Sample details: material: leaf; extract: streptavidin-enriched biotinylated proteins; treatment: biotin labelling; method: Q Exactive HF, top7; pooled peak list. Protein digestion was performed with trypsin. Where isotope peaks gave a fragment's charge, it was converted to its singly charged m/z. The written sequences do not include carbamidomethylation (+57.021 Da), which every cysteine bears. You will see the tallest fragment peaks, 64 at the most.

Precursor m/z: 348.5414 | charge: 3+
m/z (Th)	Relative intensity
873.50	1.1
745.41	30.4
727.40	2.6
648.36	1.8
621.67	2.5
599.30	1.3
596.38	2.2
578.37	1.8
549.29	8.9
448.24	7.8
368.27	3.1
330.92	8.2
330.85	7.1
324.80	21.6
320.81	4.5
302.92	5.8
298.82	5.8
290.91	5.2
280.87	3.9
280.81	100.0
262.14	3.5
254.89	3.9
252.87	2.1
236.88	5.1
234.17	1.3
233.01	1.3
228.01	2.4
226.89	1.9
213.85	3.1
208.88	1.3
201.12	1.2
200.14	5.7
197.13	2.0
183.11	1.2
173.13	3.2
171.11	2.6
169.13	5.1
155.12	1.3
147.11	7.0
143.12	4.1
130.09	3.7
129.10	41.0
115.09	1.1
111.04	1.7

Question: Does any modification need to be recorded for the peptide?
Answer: No.

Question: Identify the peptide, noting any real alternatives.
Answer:
  VAKPVTVSDK, probability 99%

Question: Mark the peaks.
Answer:
  147.11 y1
  262.14 y2
  448.24 y4
  549.29 y5
  648.36 y6
  745.41 y7
  873.50 y8
  171.11 b2
  596.38 b6
  129.10 y1-H2O
  130.09 y1-NH3
  727.40 y7-H2O
  578.37 b6-H2O
  143.12 a2
  599.30 int PVTVSD

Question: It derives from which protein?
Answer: YTH domain-containing family protein (LOC104245894, A0A1U7YKX5, Nicotiana sylvestris), residues 679 to 688 (other genes whose proteins hold it: 1).

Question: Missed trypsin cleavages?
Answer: Missed cleavages: none.